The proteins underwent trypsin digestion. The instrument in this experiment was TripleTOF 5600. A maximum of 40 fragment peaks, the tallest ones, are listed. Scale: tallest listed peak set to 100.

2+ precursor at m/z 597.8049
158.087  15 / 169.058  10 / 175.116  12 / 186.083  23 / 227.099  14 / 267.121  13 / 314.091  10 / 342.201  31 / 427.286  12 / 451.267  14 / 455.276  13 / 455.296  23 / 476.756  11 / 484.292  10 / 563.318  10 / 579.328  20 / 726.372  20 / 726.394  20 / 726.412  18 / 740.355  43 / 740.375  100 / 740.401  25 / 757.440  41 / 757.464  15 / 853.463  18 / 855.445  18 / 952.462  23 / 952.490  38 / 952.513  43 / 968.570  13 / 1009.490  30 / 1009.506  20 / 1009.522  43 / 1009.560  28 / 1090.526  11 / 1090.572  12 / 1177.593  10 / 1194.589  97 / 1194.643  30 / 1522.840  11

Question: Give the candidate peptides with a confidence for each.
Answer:
1. NAGPEFQYIR (0.99)

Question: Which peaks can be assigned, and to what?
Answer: {"169.058": "b2-17", "175.116": "y1", "451.267": "y3", "476.756": "y7^2", "579.328": "y4", "726.394": "y5", "855.445": "y6", "952.490": "y7", "1009.506": "y8", "1194.589": "precursor"}

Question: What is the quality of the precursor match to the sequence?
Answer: Calculated m/z: 597.7987; error: +10.3 ppm.

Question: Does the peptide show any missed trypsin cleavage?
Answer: None were missed.

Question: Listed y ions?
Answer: y1, y3, y4, y5, y6, y7 and y8.

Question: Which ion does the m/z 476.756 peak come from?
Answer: It is y7^2 at m/z 476.756: the last 7 residues (PEFQYIR), charge 2+.